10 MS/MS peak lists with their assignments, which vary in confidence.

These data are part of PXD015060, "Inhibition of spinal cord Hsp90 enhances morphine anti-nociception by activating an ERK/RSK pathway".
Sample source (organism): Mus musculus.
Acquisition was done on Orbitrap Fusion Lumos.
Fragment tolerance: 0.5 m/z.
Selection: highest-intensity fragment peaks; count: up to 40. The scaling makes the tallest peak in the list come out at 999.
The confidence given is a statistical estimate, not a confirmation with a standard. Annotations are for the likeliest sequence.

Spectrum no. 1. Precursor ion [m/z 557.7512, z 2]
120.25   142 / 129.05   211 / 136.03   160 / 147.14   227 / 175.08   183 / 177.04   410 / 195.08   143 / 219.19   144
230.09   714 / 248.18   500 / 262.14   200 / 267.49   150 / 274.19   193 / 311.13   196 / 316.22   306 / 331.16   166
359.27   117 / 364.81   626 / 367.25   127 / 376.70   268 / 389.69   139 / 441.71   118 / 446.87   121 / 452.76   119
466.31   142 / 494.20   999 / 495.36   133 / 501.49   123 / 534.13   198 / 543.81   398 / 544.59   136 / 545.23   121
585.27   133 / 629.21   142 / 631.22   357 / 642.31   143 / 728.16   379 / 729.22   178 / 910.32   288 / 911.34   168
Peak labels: y_1 +K at 147.14 | y_4 +SYH at 534.13 | y_4++ at 267.49 | y_5 +P at 631.22 | y_5++ at 316.22 | y_8++ +TSS[Phospho] at 494.20 | b_2 +KT at 230.09 | y_1-H2O at 129.05 | b_7-H3PO4++ at 367.25 | imm Y at 136.03
Suggested sequence: KTSS[Phospho]PSYHK (50%) / KTS[Phospho]SPSYHK (25%) / KT[Phospho]SSPSYHK (20%)

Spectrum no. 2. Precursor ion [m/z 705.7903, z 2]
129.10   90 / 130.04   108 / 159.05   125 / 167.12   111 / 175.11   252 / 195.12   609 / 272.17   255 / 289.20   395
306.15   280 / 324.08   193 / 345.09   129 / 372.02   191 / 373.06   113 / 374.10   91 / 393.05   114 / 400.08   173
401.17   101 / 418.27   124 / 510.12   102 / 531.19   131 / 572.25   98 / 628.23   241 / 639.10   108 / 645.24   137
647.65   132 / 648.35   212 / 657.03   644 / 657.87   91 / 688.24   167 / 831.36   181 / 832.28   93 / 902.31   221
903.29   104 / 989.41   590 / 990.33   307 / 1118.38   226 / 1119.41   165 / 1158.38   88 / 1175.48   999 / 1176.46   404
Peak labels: none made
Suggested sequence: unidentified

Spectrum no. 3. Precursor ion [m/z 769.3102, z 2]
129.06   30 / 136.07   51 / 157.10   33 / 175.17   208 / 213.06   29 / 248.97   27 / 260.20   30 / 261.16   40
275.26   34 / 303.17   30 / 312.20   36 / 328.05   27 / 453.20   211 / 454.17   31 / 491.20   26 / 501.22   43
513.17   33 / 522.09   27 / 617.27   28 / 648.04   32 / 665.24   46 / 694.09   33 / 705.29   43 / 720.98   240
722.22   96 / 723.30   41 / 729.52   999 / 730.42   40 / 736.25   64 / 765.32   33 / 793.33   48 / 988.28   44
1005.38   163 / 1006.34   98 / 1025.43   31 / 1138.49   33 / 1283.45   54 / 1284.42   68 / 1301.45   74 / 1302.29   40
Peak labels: y_1 +R at 175.17 | y_3 +YD at 453.20 | y_5 +PD at 665.24 | y_6 +A at 736.25 | y_9 +CGE at 1025.43 | y_10 +I at 1138.49 | b_3 +RY[Phospho]I at 513.17 | y_1-H2O at 157.10 | a_1 at 129.06 | imm Y at 136.07 | y_3 iso1 at 454.17
Suggested sequence: RY[Phospho]ICGEAPDYDR (70%) / RYICGEAPDY[Phospho]DR (25%)

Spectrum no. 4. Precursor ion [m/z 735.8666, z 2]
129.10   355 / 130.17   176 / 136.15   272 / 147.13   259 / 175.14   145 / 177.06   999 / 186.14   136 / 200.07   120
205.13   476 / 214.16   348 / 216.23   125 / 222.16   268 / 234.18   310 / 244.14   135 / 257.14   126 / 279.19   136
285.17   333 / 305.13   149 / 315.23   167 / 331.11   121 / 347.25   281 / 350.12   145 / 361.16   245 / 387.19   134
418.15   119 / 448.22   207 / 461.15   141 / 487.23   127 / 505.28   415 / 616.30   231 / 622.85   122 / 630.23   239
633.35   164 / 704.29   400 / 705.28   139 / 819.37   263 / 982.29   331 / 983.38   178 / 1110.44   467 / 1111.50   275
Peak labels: y_1 +K at 147.13 | y_3 +SA at 305.13 | y_5 +GV at 461.15 | y_11 at 1110.44 | b_2 +M[Oxidation]G at 205.13 | b_3 +R at 361.16 | b_4 +S at 448.22 | b_5 +G at 505.28 | b_6 +K at 633.35 | y_1-H2O at 129.10 | y_2-H2O at 200.07 | y_4-NH3 at 387.19 | b_5-H2O at 487.23 | b_6-NH3 at 616.30 | a_2 at 177.06 | y_11 iso1 at 1111.50
Suggested sequence: M[Oxidation]GRSGKLPS[Phospho]GVSAK (95%)
Mass error: +8.5 ppm
Bonds covered: 8 of 13

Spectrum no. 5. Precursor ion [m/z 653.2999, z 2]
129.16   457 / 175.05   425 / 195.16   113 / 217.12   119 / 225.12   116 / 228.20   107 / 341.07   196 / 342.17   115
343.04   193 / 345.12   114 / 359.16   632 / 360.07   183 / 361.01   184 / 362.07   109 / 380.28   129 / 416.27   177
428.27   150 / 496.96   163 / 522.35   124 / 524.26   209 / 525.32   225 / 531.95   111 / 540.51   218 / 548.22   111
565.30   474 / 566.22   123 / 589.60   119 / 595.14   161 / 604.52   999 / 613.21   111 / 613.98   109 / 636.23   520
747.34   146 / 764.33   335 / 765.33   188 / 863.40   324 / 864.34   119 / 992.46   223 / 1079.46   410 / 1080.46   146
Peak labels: y_1 +R at 175.05 | y_3 +PS at 359.16 | y_10++ at 589.60 | b_3 +KSE at 345.12 | y_4-H3PO4 at 428.27 | y_5-H3PO4 at 565.30 | y_6-H3PO4 at 636.23 | y_7-H3PO4 at 764.33 | y_8-H3PO4 at 863.40 | y_9-H3PO4 at 992.46 | y_9-H3PO4++ at 496.96 | y_10-H3PO4 at 1079.46 | y_10-H3PO4++ at 540.51 | a_4 at 416.27 | precursor-H3PO4++ at 604.52 | y_3 iso1 at 360.07 | y_5-H3PO4 iso1 at 566.22 | y_7-H3PO4 iso1 at 765.33 | y_8-H3PO4 iso1 at 864.34 | y_10-H3PO4 iso1 at 1080.46
Suggested sequence: KSEVQAHS[Phospho]PSR (98%)
Mass error: -1.7 ppm
Bonds covered: 4 of 10

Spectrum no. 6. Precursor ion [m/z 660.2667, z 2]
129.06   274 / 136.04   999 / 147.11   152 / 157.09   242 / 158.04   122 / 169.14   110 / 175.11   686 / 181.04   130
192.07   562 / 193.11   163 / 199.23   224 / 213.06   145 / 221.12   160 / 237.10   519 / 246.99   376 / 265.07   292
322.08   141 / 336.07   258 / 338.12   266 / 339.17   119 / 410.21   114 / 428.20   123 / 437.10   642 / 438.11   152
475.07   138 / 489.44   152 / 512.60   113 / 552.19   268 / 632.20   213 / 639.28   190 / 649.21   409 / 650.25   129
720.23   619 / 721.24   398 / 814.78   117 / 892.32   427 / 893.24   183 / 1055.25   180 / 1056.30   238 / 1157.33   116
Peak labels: none made
Suggested sequence: none found

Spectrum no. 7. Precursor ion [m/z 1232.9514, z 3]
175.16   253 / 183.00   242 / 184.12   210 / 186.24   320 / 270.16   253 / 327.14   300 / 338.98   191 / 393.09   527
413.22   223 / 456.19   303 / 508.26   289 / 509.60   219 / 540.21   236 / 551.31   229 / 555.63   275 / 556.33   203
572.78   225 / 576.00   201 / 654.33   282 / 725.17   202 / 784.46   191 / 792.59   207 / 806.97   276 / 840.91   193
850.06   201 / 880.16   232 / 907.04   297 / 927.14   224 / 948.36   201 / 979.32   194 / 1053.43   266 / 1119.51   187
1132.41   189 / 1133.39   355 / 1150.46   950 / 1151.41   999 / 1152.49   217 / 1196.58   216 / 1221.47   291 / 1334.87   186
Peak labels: none made
Suggested sequence: unknown

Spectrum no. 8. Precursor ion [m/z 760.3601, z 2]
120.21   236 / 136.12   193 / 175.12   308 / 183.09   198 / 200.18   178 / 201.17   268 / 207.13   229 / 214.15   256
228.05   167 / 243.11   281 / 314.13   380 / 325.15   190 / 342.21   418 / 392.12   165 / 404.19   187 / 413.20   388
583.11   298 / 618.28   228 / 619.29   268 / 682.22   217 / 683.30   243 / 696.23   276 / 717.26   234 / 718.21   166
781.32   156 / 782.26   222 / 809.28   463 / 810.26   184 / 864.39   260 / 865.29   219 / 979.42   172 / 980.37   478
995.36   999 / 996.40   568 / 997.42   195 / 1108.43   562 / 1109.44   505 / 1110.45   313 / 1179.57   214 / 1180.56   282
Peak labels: y_1 +R at 175.12 | y_2 +S[Phospho] at 342.21 | y_7 at 809.28 | y_9 +GE at 995.36 | y_10 +L at 1108.43 | y_11 +A at 1179.57 | y_13++ +QG at 683.30 | b_10 at 864.39 | y_7 iso1 at 810.26 | y_9 iso1 at 996.40
Suggested sequence: GPQGALGEPGKQGS[Phospho]R with an M+1 precursor (98%)
Bonds covered: 8 of 14

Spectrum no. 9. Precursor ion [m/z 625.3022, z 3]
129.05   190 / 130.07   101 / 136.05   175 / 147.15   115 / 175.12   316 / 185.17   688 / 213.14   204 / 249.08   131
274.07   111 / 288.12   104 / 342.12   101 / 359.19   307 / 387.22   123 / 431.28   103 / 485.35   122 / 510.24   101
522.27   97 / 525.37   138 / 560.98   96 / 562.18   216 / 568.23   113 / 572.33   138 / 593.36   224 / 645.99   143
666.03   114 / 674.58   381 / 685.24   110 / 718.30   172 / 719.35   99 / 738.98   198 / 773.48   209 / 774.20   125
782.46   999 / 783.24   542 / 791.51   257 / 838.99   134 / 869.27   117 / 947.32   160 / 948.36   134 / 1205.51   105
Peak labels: y_1 +R at 175.12 | y_3 +PS at 359.19 | b_2 +VI at 213.14 | y_3-NH3 at 342.12 | y_6-H3PO4 at 572.33 | y_7-H3PO4 at 685.24 | y_12-H3PO4++ at 645.99 | y_13-H3PO4++ at 674.58 | y_14-H3PO4++ at 738.98 | y_15-H3PO4++ at 782.46 | y_16-H3PO4++ at 838.99 | b_13-H3PO4++ at 666.03 | a_2 at 185.17
Suggested sequence: VISEGHRQPSLS[Phospho]GSPSR (55%) / VISEGHRQPSLSGS[Phospho]PSR (40%)

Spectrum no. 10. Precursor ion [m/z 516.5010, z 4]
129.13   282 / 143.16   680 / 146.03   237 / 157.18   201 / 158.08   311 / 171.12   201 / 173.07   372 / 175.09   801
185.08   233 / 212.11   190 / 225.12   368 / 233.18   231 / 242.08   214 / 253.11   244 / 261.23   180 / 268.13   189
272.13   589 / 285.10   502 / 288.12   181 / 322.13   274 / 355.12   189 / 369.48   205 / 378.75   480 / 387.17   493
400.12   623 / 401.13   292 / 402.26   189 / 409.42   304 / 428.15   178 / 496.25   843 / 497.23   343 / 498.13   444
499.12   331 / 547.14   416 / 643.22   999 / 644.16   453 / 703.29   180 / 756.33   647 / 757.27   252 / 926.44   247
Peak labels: none made
Suggested sequence: none found